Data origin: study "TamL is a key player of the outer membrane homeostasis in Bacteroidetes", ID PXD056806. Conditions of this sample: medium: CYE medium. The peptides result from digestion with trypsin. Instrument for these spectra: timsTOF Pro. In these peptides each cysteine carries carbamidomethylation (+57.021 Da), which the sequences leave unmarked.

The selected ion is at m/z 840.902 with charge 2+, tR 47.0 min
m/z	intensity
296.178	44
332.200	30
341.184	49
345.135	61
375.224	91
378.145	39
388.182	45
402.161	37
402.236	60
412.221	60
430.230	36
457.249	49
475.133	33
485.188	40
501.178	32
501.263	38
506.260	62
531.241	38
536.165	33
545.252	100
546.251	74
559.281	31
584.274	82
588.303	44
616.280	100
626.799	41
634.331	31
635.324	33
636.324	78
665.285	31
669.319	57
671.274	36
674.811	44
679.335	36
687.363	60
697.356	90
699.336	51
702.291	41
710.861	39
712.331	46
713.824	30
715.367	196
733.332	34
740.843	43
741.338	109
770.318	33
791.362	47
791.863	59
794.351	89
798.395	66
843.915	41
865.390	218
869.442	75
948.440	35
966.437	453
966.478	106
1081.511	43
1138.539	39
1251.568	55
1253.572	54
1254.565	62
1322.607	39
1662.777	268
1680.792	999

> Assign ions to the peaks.
| m/z | ion |
|---|---|
| 375.224 | y3 |
| 506.260 | y4 |
| 634.331 | y5 |
| 794.351 | y6 |
| 865.390 | y7 |
| 966.437 | y8 |
| 1251.568 | y11 |
| 1322.607 | y12 |
| 712.331 | y13^2+ |
| 740.843 | y14^2+ |
| 791.362 | y15^2+ |
| 430.230 | b5 |
| 545.252 | b6 |
| 715.367 | b8 |
| 948.440 | y8-18 |
| 341.184 | b4-18 |
| 412.221 | b5-18 |
| 584.274 | b7-18 |
| 697.356 | b8-18 |
| 798.395 | b9-18 |
| 869.442 | b10-18 |
| 402.236 | a5 |
| 687.363 | a8 |
| 1680.792 | parent |
| 546.251 | b6 isotope |
| 791.863 | y15^2+ isotope |

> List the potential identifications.
1. VTGTADGITACQMDIK	99%

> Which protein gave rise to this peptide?
Polyribonucleotide nucleotidyltransferase (pnp, A5FJZ1), residues 500 to 515.